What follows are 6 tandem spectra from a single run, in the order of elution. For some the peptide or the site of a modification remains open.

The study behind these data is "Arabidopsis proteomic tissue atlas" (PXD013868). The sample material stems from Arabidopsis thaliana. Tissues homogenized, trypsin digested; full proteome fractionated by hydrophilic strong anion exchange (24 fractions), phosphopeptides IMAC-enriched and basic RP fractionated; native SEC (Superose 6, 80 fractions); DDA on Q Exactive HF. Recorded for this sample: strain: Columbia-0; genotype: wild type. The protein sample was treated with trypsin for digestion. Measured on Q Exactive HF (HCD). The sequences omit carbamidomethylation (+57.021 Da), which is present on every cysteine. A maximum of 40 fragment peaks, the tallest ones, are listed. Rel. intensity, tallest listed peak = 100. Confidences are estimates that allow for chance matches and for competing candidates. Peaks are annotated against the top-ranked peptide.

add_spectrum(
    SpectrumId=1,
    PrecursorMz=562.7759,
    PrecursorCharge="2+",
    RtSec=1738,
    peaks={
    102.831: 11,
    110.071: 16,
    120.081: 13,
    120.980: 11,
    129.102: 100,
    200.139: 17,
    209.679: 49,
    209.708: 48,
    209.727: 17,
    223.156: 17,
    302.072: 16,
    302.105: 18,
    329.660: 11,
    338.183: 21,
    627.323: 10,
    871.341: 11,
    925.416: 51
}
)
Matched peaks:
mz,ion
925.42,y8
200.14,b2 +KA
120.08,immonium F
Proposed sequence: KAEWFGSGSR - 45%

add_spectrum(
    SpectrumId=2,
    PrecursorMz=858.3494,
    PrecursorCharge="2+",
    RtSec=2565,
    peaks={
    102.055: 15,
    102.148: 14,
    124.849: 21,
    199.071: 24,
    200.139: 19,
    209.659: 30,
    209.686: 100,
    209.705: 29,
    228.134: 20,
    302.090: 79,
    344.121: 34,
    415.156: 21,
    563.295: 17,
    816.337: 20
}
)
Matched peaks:
mz,ion
102.06,immonium E
Proposed sequence: TFFQCNGFEYCSR - 40%

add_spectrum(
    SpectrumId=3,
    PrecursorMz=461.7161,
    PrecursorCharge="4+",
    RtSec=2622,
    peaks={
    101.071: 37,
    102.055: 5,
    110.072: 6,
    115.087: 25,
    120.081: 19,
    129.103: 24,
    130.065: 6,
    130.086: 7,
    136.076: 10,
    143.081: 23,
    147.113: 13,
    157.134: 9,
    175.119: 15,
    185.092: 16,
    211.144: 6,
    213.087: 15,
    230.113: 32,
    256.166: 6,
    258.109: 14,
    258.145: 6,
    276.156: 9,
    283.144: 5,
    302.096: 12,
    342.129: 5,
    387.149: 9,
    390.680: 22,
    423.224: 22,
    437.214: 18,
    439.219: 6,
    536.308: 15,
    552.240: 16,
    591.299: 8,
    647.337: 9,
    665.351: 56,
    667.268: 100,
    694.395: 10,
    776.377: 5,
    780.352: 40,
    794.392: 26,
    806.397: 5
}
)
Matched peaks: none made
Proposed sequence: no reliable match

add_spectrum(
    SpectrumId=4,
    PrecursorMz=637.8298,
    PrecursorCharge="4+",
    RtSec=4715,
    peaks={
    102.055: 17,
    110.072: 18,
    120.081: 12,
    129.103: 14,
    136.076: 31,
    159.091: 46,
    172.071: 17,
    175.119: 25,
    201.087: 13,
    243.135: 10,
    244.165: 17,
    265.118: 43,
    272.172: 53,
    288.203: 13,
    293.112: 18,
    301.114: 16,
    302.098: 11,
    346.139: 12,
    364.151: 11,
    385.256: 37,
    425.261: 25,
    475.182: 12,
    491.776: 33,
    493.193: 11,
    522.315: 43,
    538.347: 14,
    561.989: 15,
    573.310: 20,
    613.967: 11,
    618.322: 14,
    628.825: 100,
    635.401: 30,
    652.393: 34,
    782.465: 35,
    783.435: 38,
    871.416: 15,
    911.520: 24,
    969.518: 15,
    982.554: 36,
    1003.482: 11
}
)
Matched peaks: none made
Proposed sequence: no reliable match
Part of the spectrum fits: EYAEFLHLPR, 2+, precursor 637.83. Ions: y1 175.12, y2 272.17, b2 293.11, b3 364.15, y3 385.26, b4 493.19, y4 522.32, y5 635.40, y6 782.47, y8 982.55, b8 1003.48

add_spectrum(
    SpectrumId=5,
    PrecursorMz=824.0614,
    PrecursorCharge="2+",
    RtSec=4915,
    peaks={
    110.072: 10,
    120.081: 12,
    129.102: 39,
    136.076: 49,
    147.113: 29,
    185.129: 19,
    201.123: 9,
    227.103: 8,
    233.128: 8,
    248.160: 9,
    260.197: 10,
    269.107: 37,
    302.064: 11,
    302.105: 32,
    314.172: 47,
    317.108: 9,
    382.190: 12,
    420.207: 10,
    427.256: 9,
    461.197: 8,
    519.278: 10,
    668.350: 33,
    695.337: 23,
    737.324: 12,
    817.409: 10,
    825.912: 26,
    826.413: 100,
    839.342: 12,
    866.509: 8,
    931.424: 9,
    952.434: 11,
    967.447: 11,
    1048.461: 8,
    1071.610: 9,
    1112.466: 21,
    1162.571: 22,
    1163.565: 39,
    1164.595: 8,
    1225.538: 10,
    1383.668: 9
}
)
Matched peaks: none made
Proposed sequence: unassigned

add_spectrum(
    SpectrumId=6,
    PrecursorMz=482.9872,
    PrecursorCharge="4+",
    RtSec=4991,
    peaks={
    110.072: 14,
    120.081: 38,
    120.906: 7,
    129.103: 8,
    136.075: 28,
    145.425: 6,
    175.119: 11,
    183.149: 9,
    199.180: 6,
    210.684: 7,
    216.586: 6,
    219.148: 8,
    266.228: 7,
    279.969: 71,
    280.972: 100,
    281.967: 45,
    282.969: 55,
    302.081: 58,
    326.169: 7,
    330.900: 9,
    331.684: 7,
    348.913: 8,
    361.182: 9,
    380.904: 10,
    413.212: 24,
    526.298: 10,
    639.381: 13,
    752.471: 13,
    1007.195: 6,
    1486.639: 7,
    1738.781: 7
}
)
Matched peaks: none made
Proposed sequence: unknown